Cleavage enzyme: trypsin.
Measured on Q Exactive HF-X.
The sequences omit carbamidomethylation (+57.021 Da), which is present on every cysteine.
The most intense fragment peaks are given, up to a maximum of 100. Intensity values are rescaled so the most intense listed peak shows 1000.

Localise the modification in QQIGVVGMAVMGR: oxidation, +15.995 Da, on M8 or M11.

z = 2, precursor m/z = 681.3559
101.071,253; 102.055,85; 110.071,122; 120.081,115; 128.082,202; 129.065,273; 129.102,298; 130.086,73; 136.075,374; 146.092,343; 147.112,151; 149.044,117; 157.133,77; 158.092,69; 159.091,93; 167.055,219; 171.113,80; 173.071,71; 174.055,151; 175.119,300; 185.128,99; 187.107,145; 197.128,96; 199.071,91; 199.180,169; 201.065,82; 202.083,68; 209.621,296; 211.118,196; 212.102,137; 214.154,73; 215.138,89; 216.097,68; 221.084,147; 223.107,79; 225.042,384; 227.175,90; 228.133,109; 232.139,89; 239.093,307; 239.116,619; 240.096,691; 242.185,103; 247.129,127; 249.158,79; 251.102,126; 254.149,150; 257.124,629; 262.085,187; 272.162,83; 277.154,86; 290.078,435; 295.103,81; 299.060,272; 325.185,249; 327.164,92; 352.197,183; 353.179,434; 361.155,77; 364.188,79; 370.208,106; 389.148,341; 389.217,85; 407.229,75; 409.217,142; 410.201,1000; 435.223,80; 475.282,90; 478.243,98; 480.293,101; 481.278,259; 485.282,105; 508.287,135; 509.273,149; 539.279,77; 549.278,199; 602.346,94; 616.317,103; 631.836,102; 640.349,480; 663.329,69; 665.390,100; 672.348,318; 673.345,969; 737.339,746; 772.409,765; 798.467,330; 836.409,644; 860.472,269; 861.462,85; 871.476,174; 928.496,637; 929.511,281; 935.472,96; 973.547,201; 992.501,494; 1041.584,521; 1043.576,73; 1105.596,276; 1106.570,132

M11 is the modified position, so the peptide reads QQIGVVGMAVM(ox)GR. When tested against y4 at 478.243 and y5 at 549.278, the placement at M11 holds and the placement at M8 does not.

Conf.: 0.98
Identified fragments:
m/z 101.071: a1
m/z 158.092: y1-NH3
m/z 175.119: y1
m/z 232.139: y2
m/z 239.116: b2-H2O
m/z 240.096: b2-NH3
m/z 257.124: b2
m/z 352.197: b3-H2O
m/z 353.179: b3-NH3
m/z 370.208: b3
m/z 409.217: b4-H2O
m/z 410.201: b4-NH3
m/z 478.243: y4
m/z 485.282: y5-CH4SO
m/z 508.287: b5-H2O
m/z 509.273: b5-NH3
m/z 549.278: y5
m/z 616.317: y6-CH4SO
m/z 672.348: p-H2O^2
m/z 673.345: y7-CH4SO
m/z 737.339: y7
m/z 772.409: y8-CH4SO
m/z 836.409: y8
m/z 871.476: y9-CH4SO
m/z 928.496: y10-CH4SO
m/z 935.472: y9
m/z 992.501: y10
m/z 1041.584: y11-CH4SO
m/z 1105.596: y11